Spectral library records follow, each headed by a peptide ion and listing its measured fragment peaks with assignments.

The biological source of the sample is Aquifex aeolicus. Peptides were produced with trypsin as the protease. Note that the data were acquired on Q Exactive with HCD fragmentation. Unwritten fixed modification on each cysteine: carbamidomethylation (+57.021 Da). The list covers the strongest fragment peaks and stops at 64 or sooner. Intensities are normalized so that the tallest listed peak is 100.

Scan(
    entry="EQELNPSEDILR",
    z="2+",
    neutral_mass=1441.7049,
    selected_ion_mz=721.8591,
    x=[171.1121, 175.1186, 197.1281, 199.0719, 199.1080, 200.1388, 201.1231, 203.1024, 204.1331, 212.1024, 226.1189, 227.1020, 228.1336, 229.1174, 230.1502, 240.0974, 241.0814, 244.0931, 244.1650, 251.1020, 258.1086, 258.1456, 260.1989, 288.2047, 298.1393, 339.1653, 341.1457, 352.1140, 369.1400, 387.1522, 397.2072, 401.2882, 419.1969, 454.2265, 482.2212, 484.3235, 510.2947, 592.0515, 596.1698, 608.3546, 608.7751, 673.3629, 705.3627, 732.3917, 742.5340, 772.4279, 819.4921, 829.4421, 831.4612, 832.4526, 885.5172, 890.4351, 918.5631, 926.4876, 936.9390, 943.4829, 954.4746, 989.5887, 994.0569, 1021.5232, 1056.5657, 1169.5929, 1185.6068, 1215.6975],
    relInt=[5.30, 13.29, 5.59, 4.81, 9.59, 17.16, 11.11, 6.29, 4.53, 7.92, 4.10, 17.38, 8.64, 6.75, 9.50, 41.82, 9.23, 7.65, 7.48, 4.58, 16.81, 6.00, 4.87, 4.34, 9.95, 4.51, 5.58, 12.02, 35.35, 11.37, 7.18, 8.77, 4.71, 4.08, 5.47, 8.07, 5.33, 4.02, 4.20, 14.60, 5.80, 6.10, 7.13, 9.95, 4.54, 7.11, 6.59, 100.00, 7.95, 4.16, 5.55, 6.60, 6.58, 4.32, 4.42, 43.95, 6.21, 16.02, 4.50, 5.29, 15.64, 6.34, 21.40, 45.14],
    ion=["", "y1", "", "", "", "int. LN-CO", "int. DI-CO", "", "", "int. NP", "", "", "int. LN", "int. DI", "", "b2-H2O", "b2-NH3", "", "", "", "b2", "", "", "y2", "", "", "", "", "b3-H2O", "b3", "", "y3", "", "int. ELNP", "b4-H2O", "", "", "", "", "", "", "", "", "y6", "", "", "", "y7", "", "", "", "", "", "", "", "y8", "", "", "", "", "y9", "", "y10", ""]
)
Confidence: 0.99